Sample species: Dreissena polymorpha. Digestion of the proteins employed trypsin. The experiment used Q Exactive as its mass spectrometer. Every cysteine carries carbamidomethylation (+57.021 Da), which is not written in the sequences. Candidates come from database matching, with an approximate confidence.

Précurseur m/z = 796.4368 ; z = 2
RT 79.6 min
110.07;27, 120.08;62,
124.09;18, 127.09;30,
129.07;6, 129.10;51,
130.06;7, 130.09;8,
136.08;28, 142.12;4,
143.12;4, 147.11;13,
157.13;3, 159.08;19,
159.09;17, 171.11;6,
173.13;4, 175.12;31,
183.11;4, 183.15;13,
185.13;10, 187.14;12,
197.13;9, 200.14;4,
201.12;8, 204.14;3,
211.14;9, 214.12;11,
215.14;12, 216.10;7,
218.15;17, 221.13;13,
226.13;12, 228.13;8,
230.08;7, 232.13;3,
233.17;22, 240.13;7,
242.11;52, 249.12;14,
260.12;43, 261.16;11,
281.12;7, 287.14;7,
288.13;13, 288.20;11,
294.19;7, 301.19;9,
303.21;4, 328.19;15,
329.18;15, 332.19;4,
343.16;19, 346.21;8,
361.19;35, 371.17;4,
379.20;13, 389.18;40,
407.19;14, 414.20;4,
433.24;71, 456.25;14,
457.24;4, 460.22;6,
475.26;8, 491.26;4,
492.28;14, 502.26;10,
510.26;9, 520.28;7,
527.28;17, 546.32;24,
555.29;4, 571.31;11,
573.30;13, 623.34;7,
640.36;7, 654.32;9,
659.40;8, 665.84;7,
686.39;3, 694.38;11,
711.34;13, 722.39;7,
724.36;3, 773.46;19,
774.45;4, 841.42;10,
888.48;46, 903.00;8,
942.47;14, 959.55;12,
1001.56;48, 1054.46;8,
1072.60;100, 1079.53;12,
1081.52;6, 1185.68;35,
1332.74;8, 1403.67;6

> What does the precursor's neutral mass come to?
(m/z − 1.00728) × 2 = 1590.859 Da.

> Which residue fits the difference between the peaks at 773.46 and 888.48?
That is a gap of 115.02, so it matches aspartate (D) (residue mass 115.03).

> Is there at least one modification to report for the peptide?
No, none to report.

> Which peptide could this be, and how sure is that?
* TGTFIALDNLISQAK, 0.99

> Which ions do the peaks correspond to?
147.11 = y1 | 218.15 = y2 | 346.21 = y3 | 433.24 = y4 | 546.32 = y5 | 659.40 = y6 | 773.46 = y7 | 888.48 = y8 | 1001.56 = y9 | 1072.60 = y10 | 1185.68 = y11 | 1332.74 = y12 | 159.08 = b2 | 260.12 = b3 | 407.19 = b4 | 520.28 = b5 | 129.10 = y1-H2O | 130.09 = y1-NH3 | 200.14 = y2-H2O | 201.12 = y2-NH3 | 329.18 = y3-NH3 | 492.28 = y9-H2O²⁺ | 242.11 = b3-H2O | 389.18 = b4-H2O | 502.26 = b5-H2O | 573.30 = b6-H2O | 686.39 = b7-H2O | 232.13 = a3 | 379.20 = a4 | 157.13 = internal IA-CO | 185.13 = internal IA | 216.10 = internal SQ | 221.13 = internal TF-CO | 228.13 = internal NL | 230.08 = internal DN | 233.17 = internal FI-CO | 249.12 = internal TF | 261.16 = internal FI | 287.14 = internal SQA | 332.19 = internal FIA | 343.16 = internal LDN | 414.20 = internal ALDN | 456.25 = internal LDNL | 120.08 = immonium F

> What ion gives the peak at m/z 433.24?
The ion y4 gives the peak at m/z 433.24; it corresponds to the last 4 residues (SQAK), charge 1+.